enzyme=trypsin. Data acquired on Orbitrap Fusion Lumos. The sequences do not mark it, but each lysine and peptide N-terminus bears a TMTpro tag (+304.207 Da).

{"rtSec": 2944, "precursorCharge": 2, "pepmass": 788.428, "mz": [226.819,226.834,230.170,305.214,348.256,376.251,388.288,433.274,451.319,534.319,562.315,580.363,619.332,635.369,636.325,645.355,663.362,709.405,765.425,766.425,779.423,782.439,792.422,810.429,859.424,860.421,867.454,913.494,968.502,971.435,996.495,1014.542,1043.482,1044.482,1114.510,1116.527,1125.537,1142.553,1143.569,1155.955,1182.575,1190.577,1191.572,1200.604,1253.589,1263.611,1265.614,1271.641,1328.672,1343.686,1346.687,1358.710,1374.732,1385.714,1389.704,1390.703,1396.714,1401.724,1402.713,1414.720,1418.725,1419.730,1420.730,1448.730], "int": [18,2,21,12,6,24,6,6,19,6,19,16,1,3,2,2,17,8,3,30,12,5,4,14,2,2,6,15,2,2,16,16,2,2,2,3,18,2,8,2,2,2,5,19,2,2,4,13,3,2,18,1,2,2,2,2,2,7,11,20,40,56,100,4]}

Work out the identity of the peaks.
y1 = 451.319; y2 = 580.363; y3 = 709.405; y4 = 766.425; y5 = 913.494; y6 = 1014.542; y8 = 1200.604; b1 = 376.251; b2 = 433.274; b3 = 562.315; b4 = 663.362; b5 = 810.429; b6 = 867.454; b7 = 996.495; b8 = 1125.537; b4-H2O = 645.355; b5-H2O = 792.422; a1 = 348.256; a3 = 534.319; a4 = 635.369; a5 = 782.439; a7 = 968.502; p-H2O++ = 779.423; whole tag = 305.214

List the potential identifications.
AGETFGEEK
Confidence: confident

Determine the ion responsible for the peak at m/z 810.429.
The peak at m/z 810.429 is the ion b5, which here means the first 5 residues (AGETF), charge 1+.